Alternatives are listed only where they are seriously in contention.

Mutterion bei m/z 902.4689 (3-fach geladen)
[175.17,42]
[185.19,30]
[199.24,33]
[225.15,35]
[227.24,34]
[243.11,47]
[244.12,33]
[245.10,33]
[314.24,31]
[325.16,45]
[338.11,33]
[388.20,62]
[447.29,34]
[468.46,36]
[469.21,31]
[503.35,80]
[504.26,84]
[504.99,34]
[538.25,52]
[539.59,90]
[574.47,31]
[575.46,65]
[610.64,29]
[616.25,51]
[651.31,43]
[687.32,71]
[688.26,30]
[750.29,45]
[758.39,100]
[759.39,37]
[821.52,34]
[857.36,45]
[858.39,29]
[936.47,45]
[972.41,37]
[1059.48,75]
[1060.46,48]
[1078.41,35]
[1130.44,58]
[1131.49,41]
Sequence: SHLAELVAN[+0.9840]AAAAINQASDVAALDNVR - confident, 98%
Matched intensity: 71%; Bond coverage: 21 of 26; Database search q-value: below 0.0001; Order not fixed by the main ion series: S1-H2, A4-E5, I14-Q16, N25-V26
Explained peaks: 175.17 (y1); 225.15 (b2); 338.11 (b3); 388.20 (y3); 503.35 (y4); 504.26 (b10²⁺); 538.25 (b5); 575.46 (b12²⁺); 610.64 (b13²⁺); 616.25 (y5); 651.31 (b6); 687.32 (y6); 688.26 (y6 M+1); 750.29 (b7); 758.39 (y7); 759.39 (y7 M+1); 821.52 (b8); 857.36 (y8); 858.39 (y8 M+1); 936.47 (b9); 972.41 (y9); 1059.48 (y10); 1060.46 (y10 M+1); 1078.41 (b11); 1130.44 (y11); 1131.49 (y11 M+1)

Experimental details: The sample is from Salmonella phage SPN3US. Experimental condition: material: cells; medium: M9CA medium with glucose. The proteins had been digested by trypsin. Which instrument? Orbitrap Fusion Lumos. The fragment scans are low resolution (about ±0.5 m/z).